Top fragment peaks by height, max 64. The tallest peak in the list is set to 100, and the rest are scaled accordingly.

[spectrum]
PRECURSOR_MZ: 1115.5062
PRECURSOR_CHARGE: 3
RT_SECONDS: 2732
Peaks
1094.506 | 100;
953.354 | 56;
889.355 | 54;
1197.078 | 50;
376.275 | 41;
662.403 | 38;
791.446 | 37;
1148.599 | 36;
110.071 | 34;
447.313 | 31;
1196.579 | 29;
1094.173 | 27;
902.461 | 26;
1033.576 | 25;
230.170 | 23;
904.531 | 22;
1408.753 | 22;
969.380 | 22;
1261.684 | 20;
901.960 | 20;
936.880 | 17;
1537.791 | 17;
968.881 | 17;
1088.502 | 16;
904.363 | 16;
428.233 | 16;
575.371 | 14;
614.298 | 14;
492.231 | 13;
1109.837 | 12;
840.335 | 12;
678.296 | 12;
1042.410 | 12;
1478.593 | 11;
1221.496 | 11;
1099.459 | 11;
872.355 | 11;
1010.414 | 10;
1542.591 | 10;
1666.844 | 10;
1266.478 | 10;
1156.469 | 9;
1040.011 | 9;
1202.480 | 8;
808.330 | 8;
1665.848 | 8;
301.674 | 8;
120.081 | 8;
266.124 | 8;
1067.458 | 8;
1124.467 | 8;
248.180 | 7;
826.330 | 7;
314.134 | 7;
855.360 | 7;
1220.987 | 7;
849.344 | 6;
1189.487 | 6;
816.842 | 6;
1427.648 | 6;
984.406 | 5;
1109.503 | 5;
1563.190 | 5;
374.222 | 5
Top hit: [+229.1629]-M[+15.9949]DADC[+57.0215]DPTDFEHQEFLDEIESQAK[+229.1629] (99%)
Modifications: a TMT 6/10/11-plex tag on the N-terminus, oxidation on M1, carbamidomethylation on C5 and a TMT 6/10/11-plex tag on K24; Formula: C136[13C]8H216N32[15N]2O53S2; Error: +1.9 ppm; Neutral mass: 3343.497 Da
Fragment matches:
110.071 → immonium H
120.081 → immonium F
230.170 → whole tag
266.124 → int. HQ
314.134 → int. DPT
376.275 → y1
428.233 → b2-CH4SO
447.313 → y2
492.231 → b2
575.371 → y3
614.298 → b4-CH4SO
662.403 → y4
678.296 → b4
791.446 → y5
840.335 → b12++
889.355 → b6-CH4SO
901.960 → y13++
902.461 → y13++ 13C
904.363 → b13++
904.531 → y6
953.354 → b6
968.881 → b14++
969.380 → b14++ 13C
1033.576 → y7
1040.011 → y15++
1042.410 → b15++
1094.173 → p-CH4SO+++
1094.506 → p-CH4SO+++ 13C
1109.503 → p-H2O+++
1109.837 → p-NH3+++
1148.599 → y8
1156.469 → b17++
1196.579 → y18++
1197.078 → y18++ 13C
1202.480 → b9-CH4SO
1220.987 → b18++
1221.496 → b18++ 13C
1261.684 → y9
1266.478 → b9
1408.753 → y10
1478.593 → b11-CH4SO
1537.791 → y11
1542.591 → b11
1665.848 → y12
1666.844 → y12 13C

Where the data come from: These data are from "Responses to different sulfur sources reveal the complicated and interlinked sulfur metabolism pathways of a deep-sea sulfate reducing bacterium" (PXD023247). Species: Oceanidesulfovibrio marinus. Sample details: run type: fraction series; strain: CS1; material: cells. The proteins underwent trypsin digestion. The measurements used Q Exactive Plus as the mass spectrometer and HCD for fragmentation.